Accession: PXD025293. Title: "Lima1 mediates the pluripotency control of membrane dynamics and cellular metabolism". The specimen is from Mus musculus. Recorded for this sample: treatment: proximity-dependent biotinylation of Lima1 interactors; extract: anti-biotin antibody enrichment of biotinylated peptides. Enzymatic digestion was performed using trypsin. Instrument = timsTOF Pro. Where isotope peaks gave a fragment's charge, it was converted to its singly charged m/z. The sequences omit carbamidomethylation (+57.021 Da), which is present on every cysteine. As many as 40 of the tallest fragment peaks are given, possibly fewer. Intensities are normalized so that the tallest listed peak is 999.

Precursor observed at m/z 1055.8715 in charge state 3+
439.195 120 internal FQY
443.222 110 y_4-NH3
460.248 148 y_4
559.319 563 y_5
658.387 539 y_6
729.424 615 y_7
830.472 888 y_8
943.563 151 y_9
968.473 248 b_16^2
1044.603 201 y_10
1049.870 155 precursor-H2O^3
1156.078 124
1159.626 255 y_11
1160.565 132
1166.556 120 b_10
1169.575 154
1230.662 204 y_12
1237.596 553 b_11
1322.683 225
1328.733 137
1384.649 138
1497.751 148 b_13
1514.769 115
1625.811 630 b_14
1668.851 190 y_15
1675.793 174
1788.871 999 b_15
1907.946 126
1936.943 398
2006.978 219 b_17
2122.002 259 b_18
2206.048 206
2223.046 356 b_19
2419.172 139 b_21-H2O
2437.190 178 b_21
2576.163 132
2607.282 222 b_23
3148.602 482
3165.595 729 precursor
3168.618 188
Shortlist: {"ILGM(+15.99)EVHQQNALFQYFADTLTAVVQNAK": 0.98}
Theoretical neutral mass: 3164.5965 Da; Protein: Protein strawberry notch homolog 1 (Sbno1, Q689Z5); Protein positions: 1107-1134; Order taken from the database: I1-N10, L12-F13, Q25-K28